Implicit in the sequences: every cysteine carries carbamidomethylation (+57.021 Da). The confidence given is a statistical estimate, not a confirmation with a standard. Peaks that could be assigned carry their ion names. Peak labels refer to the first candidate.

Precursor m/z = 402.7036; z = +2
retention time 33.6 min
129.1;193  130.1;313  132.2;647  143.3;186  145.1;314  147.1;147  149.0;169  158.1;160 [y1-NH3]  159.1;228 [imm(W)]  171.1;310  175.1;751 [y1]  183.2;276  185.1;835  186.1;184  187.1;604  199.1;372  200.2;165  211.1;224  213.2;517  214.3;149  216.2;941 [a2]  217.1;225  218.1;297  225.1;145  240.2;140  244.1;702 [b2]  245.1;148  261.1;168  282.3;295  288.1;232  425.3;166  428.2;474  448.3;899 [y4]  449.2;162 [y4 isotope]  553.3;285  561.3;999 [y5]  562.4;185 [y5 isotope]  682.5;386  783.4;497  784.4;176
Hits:
1. GWLGSER - likely, 75%
Neutral mass: 803.393 Da

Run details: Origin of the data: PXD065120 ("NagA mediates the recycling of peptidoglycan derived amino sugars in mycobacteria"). Taxonomy: Mycolicibacterium smegmatis. Recorded for this sample: material: whole cells; medium: Middlebrook 7H9; time: mid-exponential phase (OD600 0.8); genotype: nagA deletion mutant. enzyme=trypsin. Measurements were performed with Orbitrap Fusion as the instrument. Fragment m/z values are accurate only to about 0.5.